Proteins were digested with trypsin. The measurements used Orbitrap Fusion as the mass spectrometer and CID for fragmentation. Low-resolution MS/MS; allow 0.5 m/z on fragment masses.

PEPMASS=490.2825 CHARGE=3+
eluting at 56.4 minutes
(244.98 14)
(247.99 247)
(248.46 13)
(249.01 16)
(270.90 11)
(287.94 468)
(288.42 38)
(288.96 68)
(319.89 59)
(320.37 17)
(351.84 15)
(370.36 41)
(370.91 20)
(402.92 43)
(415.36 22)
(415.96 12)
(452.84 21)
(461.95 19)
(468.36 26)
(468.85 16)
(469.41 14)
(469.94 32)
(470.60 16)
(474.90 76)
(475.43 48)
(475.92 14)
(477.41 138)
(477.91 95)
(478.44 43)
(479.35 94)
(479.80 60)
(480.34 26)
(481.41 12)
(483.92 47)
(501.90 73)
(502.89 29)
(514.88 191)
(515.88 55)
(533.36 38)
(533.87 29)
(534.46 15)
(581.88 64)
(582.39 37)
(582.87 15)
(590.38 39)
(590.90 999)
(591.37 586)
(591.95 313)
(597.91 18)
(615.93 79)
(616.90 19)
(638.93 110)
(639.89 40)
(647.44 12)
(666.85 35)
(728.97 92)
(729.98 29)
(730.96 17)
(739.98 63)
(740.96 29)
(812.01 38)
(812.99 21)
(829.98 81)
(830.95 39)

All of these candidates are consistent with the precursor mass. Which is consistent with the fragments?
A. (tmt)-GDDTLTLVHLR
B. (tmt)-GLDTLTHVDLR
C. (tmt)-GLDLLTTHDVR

Option B: (tmt)-GLDTLTHVDLR. b and y ions with a match: 6 for A, 17 for B and 5 for C.

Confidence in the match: very high
Peaks accounted for: 287.94 [y2], 319.89 [y5++], 370.36 [y6++], 402.92 [y3], 477.41 [y8++], 501.90 [y4], 502.89 [y4 isotope], 514.88 [b3], 515.88 [b3 isotope], 590.90 [b9++], 615.93 [b4], 616.90 [b4 isotope], 638.93 [y5], 639.89 [y5 isotope], 728.97 [b5], 729.98 [b5 isotope], 739.98 [y6], 740.96 [y6 isotope]